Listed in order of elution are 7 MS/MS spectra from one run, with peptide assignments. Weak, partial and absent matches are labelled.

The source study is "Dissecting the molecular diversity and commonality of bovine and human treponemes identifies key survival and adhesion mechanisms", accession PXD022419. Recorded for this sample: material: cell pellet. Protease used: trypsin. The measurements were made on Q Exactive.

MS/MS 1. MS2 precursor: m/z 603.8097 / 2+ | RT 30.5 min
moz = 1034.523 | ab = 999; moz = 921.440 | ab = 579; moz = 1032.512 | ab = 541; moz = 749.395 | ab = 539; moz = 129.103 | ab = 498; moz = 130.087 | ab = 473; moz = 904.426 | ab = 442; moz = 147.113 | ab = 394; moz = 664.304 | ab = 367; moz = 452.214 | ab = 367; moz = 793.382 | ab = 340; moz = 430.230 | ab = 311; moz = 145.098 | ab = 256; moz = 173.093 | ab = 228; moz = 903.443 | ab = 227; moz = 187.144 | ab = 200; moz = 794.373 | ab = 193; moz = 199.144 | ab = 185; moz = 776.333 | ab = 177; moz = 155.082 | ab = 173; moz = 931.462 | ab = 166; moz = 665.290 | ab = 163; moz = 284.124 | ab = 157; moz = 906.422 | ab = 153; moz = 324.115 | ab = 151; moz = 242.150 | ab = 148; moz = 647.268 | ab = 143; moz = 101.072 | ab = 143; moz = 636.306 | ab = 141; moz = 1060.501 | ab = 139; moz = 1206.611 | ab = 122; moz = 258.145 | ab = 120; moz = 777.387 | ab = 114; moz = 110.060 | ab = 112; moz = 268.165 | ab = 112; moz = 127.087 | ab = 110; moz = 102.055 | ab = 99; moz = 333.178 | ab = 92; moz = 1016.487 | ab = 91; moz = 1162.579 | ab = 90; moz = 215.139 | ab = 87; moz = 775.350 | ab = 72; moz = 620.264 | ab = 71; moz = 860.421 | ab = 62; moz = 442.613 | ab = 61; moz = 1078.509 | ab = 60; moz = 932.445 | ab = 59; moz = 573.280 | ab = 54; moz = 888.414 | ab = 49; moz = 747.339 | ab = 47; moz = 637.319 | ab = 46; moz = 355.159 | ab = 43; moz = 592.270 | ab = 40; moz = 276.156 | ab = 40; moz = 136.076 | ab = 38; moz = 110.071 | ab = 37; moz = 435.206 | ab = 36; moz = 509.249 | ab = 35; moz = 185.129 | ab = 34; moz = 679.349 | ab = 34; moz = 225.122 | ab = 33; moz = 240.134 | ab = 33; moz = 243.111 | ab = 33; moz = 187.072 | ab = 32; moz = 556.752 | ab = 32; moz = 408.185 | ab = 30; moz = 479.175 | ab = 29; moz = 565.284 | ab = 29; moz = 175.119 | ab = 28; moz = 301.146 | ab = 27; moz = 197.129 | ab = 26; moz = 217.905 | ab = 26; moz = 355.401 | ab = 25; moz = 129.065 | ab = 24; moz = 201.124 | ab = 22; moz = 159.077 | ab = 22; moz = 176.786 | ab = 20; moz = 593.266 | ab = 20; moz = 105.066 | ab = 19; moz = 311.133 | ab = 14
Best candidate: no confident match

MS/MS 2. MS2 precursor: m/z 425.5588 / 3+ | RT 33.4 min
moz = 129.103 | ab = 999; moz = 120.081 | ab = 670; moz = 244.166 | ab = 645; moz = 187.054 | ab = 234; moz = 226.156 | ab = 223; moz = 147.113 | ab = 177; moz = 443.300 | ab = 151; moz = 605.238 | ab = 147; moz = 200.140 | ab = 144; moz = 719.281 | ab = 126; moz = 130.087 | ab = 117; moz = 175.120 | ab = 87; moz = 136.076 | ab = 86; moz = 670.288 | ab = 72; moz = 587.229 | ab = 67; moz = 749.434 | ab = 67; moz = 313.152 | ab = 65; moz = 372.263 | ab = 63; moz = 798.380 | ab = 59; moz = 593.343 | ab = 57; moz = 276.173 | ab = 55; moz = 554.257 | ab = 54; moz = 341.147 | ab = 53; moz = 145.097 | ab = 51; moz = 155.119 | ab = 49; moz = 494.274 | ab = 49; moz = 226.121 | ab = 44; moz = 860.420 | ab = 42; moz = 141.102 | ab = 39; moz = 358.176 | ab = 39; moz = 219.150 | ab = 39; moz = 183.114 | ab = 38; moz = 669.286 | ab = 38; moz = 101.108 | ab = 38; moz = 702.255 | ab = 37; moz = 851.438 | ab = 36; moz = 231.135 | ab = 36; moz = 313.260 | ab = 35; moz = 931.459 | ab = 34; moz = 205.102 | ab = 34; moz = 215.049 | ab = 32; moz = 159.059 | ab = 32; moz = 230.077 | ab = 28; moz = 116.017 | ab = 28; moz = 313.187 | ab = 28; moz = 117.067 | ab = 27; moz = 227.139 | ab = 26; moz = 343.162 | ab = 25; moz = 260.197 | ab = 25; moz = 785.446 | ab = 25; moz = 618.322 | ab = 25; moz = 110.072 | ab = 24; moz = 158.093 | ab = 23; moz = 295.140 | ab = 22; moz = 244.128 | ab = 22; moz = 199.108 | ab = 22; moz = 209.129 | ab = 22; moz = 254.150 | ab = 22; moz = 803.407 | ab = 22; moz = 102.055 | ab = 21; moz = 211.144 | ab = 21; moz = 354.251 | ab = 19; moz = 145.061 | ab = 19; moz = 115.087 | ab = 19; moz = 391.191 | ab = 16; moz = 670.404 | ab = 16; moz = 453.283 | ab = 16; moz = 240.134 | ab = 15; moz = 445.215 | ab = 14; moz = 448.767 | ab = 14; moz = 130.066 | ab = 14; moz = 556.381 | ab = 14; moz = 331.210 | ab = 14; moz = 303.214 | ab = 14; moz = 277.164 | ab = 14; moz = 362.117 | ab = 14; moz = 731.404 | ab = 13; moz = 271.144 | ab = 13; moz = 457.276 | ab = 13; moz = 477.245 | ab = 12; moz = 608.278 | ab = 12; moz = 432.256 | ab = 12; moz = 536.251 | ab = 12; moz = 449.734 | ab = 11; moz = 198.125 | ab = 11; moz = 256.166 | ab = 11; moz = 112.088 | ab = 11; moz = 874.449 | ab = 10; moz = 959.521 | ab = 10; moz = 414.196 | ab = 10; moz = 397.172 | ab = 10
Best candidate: C[Pyro-carbamidomethyl]AFKDNLAKPK 0.75
Ions assigned:
y1-H2O+	129.10
imm(F)	120.08
y2+	244.17
a2+	187.05
y2-H2O+	226.16
y1+	147.11
y4+	443.30
b5+	605.24
internal AK	200.14
b6+	719.28
y1-NH3+	130.09
b5-H2O+	587.23
y3+	372.26
internal FK	276.17
imm(K)	101.11
b6-NH3+	702.26
b2+	215.05
internal DN	230.08
a1+	116.02
y2-NH3+	227.14
internal DNL	343.16
y7+	785.45
internal KD	244.13
y3-H2O+	354.25
y8-NH3++	448.77
y5+	556.38
b3+	362.12
y8++	457.28
internal DNLA	414.20

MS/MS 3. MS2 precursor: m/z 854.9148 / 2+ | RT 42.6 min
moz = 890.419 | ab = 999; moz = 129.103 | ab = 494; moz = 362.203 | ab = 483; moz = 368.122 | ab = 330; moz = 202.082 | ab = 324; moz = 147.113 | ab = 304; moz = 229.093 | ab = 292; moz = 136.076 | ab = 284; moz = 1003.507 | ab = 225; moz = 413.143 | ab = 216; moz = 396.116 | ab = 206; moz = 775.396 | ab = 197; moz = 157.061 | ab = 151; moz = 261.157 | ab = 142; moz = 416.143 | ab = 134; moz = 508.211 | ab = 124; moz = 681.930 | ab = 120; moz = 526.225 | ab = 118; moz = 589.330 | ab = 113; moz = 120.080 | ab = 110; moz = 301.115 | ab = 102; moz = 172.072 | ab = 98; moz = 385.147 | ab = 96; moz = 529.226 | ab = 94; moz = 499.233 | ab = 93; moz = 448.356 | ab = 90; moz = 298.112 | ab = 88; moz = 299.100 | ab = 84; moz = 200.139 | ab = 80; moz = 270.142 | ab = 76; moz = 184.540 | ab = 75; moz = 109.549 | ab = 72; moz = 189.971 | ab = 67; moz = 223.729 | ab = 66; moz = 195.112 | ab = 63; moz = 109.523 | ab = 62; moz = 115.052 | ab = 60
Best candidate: SNGGNIYLN[Deamidated]GENITNK 0.80
Ions assigned:
y8+	890.42
y1-H2O+	129.10
y3+	362.20
b2+	202.08
y1+	147.11
internal NGG	229.09
imm(Y)	136.08
y9+	1003.51
b5-NH3+	413.14
y7+	775.40
y2+	261.16
internal N[Deamidated]GEN	416.14
b6-NH3+	526.23
y5+	589.33
internal GEN	301.12
internal NG	172.07
b4-H2O+	298.11
b4-NH3+	299.10
internal GG	115.05

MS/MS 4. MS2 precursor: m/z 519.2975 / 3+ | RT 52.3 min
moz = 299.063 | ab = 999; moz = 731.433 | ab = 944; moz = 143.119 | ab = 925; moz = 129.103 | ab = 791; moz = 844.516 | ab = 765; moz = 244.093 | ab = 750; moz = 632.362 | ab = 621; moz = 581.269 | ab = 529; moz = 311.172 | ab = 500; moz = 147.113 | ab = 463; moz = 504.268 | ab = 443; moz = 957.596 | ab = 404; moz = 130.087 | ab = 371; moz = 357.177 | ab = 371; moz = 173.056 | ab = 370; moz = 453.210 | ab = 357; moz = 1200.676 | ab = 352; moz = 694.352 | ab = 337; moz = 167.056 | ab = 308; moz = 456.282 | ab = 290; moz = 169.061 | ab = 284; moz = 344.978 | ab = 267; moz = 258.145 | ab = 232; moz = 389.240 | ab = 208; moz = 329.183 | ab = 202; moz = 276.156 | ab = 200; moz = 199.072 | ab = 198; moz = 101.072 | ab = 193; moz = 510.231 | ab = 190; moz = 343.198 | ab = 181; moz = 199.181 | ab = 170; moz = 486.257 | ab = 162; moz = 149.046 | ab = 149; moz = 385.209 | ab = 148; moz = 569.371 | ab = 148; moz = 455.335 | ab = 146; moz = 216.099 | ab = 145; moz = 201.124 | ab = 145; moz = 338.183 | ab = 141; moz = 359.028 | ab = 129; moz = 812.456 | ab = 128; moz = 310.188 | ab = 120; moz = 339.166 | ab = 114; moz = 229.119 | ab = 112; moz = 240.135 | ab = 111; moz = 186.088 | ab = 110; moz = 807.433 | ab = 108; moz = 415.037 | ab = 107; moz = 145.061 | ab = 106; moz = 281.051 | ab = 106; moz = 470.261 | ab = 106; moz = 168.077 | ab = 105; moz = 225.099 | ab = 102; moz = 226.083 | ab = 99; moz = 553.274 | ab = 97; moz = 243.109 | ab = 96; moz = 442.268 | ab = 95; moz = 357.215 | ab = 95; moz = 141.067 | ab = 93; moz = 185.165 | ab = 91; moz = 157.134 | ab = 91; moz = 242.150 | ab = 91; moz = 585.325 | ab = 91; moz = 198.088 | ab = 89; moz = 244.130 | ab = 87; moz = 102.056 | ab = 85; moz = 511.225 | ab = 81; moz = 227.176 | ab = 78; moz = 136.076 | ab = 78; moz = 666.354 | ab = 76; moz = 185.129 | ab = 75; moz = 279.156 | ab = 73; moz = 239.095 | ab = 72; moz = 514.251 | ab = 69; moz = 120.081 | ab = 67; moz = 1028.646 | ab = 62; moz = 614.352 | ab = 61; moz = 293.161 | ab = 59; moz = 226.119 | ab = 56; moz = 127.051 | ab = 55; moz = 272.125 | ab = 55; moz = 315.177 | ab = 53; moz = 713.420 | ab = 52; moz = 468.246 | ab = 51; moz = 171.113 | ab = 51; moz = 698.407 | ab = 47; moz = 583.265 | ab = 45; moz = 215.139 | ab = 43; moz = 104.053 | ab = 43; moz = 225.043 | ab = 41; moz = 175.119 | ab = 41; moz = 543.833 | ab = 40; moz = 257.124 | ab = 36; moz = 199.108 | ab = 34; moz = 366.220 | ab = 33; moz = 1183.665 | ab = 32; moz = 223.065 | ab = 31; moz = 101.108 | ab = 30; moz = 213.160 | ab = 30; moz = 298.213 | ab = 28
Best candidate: QGGIN[Deamidated]GALIVKDIEK 0.80
Ions assigned:
y6+	731.43
internal GI-CO	143.12
y1-H2O+	129.10
y7+	844.52
internal N[Deamidated]GA	244.09
y5+	632.36
b7-H2O+	581.27
y1+	147.11
y4+	504.27
y8+	957.60
y1-NH3+	130.09
internal IN[Deamidated]GA	357.18
internal N[Deamidated]G	173.06
b5-H2O+	453.21
y11+	1200.68
b8-H2O+	694.35
internal IVKD	456.28
b2-NH3+	169.06
y2-H2O+	258.15
y3+	389.24
y2+	276.16
a1+	101.07
b6-H2O+	510.23
internal VKD	343.20
internal LI-CO	199.18
y4-H2O+	486.26
internal IN[Deamidated]-CO	201.12
b4-H2O+	338.18
b4-NH3+	339.17
internal IN[Deamidated]	229.12
b2+	186.09
b9-H2O+	807.43
internal N[Deamidated]G-CO	145.06
b2-H2O+	168.08
b3-H2O+	225.10
b3-NH3+	226.08
b3+	243.11
y6-H2O++	357.22
internal IV-CO	185.17
internal AL-CO	157.13
internal GAL	242.15
internal KD	244.13
imm(E)	102.06
internal LI	227.18
internal AL	185.13
y9+	1028.65
y5-H2O+	614.35
y6-H2O+	713.42
internal GI	171.11
y6++	366.22
y11-NH3+	1183.67
imm(K)	101.11
internal IV	213.16
internal ALI	298.21

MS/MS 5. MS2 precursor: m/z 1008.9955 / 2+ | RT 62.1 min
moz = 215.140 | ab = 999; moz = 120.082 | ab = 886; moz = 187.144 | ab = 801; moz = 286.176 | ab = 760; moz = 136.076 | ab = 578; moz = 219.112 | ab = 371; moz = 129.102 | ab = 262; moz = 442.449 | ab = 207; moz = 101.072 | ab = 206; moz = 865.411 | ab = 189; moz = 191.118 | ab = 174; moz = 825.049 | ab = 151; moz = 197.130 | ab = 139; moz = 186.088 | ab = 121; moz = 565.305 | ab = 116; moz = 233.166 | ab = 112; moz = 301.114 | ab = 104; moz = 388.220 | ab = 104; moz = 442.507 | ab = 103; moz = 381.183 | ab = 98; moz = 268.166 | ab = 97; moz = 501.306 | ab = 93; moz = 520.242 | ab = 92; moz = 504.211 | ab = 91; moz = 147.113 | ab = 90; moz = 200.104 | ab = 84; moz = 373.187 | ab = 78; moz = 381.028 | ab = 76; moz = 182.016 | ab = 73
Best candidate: TLAFAQGADYLGQDLAM[Oxidation]SK isolated at M+1 0.85
Elemental formula: C88H138N22O30S
Ions assigned:
b2+	215.14
imm(F)	120.08
a2+	187.14
b3+	286.18
imm(Y)	136.08
internal AF	219.11
y1-H2O+	129.10
imm(Q)	101.07
y8+	865.41
internal AF-CO	191.12
b2-H2O+	197.13
internal QG	186.09
y5+	565.31
internal GQD	301.11
y4-CH4SO+	388.22
y3+	381.18
b3-H2O+	268.17
y5-CH4SO+	501.31
y1+	147.11
internal AQ	200.10

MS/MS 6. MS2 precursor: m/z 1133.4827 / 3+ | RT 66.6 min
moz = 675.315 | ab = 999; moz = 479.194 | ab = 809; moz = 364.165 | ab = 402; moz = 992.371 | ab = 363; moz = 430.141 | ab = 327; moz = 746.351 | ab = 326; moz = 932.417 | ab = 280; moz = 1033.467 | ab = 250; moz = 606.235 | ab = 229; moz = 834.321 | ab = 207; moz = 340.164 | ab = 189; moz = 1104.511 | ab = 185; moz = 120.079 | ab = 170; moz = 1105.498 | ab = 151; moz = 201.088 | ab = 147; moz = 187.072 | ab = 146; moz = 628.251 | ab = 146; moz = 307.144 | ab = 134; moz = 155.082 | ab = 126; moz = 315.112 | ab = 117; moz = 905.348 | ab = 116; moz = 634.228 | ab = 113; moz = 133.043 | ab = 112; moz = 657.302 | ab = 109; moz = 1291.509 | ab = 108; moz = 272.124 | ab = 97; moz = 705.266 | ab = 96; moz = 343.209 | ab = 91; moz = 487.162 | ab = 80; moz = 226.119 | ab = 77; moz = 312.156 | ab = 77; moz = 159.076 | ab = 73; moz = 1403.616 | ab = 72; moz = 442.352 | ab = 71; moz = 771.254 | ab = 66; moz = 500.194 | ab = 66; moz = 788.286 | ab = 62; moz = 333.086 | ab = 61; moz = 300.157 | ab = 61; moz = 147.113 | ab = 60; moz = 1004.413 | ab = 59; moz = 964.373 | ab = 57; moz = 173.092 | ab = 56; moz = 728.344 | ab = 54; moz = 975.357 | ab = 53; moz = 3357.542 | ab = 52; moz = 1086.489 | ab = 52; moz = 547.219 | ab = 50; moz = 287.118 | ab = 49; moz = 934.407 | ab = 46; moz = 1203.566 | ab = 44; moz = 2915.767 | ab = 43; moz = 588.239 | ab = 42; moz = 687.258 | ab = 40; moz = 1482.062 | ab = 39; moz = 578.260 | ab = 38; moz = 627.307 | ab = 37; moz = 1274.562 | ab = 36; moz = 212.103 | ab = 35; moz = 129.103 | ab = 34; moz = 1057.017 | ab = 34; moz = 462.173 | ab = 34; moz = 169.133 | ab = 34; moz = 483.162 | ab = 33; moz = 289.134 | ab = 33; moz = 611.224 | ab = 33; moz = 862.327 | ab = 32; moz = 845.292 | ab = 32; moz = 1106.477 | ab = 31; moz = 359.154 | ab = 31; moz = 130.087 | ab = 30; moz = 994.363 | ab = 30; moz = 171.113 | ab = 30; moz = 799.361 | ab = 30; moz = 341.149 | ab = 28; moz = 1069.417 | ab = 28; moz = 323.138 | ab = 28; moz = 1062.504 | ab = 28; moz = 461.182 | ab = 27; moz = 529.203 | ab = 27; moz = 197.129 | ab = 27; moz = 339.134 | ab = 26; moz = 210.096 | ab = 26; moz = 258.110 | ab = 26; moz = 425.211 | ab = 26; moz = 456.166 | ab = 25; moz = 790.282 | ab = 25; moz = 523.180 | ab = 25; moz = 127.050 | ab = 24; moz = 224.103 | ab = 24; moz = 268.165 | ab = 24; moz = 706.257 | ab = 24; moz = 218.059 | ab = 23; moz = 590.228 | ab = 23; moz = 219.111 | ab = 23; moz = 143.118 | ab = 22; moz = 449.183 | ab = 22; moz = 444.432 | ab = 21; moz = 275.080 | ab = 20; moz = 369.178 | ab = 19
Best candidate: DALPGANC[Carbamidomethyl]GAC[Carbamidomethyl]GFPGC[Carbamidomethyl]DGFAEAVATGEAPVN[Deamidated]GC[Carbamidomethyl]K 0.90
Elemental formula: C140H212N40O51S4
Ions assigned:
y6+	675.32
y4+	479.19
y3+	364.17
internal PGC[Carbamidomethyl]D	430.14
y7+	746.35
y9+	932.42
y10+	1033.47
internal PGAN	340.16
y11+	1104.51
imm(F)	120.08
internal AE	201.09
b2+	187.07
y2+	307.14
internal PG	155.08
internal PGC[Carbamidomethyl]	315.11
internal PGC[Carbamidomethyl]DGF	634.23
imm(C(cam))	133.04
internal AEA	272.12
internal PGC[Carbamidomethyl]DG	487.16
internal PGA	226.12
internal PVN[Deamidated]	312.16
a2+	159.08
internal PGANC[Carbamidomethyl]	500.19
internal GC[Carbamidomethyl]D	333.09
b3+	300.16
y1+	147.11
internal AT	173.09
y11-H2O+	1086.49
y12+	1203.57
y5+	578.26
y1-H2O+	129.10
y4-NH3+	462.17
internal PV-CO	169.13
y2-H2O+	289.13
internal ATGE	359.15
y1-NH3+	130.09
internal AV	171.11
b11-H2O+	1069.42
y4-H2O+	461.18
internal PV	197.13
internal GEA	258.11
internal LPG	268.17
internal C[Carbamidomethyl]G	218.06
internal FA	219.11
internal AV-CO	143.12
internal NC[Carbamidomethyl]	275.08
internal PVN[Deamidated]G	369.18

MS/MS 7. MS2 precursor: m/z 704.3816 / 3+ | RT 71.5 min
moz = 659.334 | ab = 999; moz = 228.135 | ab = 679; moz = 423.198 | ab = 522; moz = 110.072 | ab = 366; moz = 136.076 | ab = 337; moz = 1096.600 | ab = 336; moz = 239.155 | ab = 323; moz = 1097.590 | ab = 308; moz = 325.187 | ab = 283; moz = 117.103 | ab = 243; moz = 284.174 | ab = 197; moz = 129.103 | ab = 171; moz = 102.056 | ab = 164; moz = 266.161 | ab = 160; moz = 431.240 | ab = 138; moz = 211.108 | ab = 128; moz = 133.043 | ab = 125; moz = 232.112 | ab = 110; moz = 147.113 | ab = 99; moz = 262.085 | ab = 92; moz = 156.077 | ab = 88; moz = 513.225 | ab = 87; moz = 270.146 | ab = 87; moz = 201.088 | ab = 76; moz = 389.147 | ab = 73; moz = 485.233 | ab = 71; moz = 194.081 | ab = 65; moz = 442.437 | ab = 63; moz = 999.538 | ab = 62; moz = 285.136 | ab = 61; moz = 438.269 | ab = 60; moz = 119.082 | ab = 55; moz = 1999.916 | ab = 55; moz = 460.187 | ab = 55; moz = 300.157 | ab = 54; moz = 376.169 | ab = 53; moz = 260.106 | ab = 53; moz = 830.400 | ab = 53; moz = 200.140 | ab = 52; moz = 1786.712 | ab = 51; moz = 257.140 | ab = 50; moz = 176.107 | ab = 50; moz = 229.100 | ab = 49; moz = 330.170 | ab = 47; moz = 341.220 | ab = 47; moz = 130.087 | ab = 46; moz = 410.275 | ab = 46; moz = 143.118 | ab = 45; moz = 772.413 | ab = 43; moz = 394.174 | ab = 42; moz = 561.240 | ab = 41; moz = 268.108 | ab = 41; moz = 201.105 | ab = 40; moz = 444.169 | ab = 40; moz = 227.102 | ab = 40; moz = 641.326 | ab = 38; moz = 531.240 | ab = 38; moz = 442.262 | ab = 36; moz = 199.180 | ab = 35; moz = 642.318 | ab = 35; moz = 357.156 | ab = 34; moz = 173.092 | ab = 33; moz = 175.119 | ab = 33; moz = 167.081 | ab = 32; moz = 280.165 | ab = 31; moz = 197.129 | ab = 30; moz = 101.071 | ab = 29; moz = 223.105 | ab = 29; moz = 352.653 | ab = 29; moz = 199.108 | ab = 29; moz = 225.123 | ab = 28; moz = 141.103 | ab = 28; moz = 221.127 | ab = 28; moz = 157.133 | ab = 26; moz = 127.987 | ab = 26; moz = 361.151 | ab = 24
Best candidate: VQITC[Carbamidomethyl]VEALPNLLPMFHK isolated at M+1 0.99
Elemental formula: C96H156N24O25S2
Ions assigned:
y5+	659.33
b2+	228.14
imm(H)	110.07
y9+	1096.60
internal LPN	325.19
y2+	284.17
y1-H2O+	129.10
imm(E)	102.06
y2-H2O+	266.16
y3+	431.24
b2-NH3+	211.11
imm(C(cam))	133.04
internal C[Carbamidomethyl]V-CO	232.11
y1+	147.11
internal TC[Carbamidomethyl]	262.09
internal PMFH	513.23
internal EA	201.09
internal C[Carbamidomethyl]VE	389.15
y8+	999.54
internal FH	285.14
internal LPNL	438.27
internal C[Carbamidomethyl]VEA	460.19
internal VEA	300.16
internal PMF	376.17
internal C[Carbamidomethyl]V	260.11
b7+	830.40
a2+	200.14
internal FH-CO	257.14
internal PM	229.10
y5++	330.17
b3+	341.22
y1-NH3+	130.09
y6+	772.41
internal PM-CO	201.11
b4+	442.26
y5-NH3+	642.32
internal EA-CO	173.09
imm(Q)	101.07
internal TC[Carbamidomethyl]V	361.15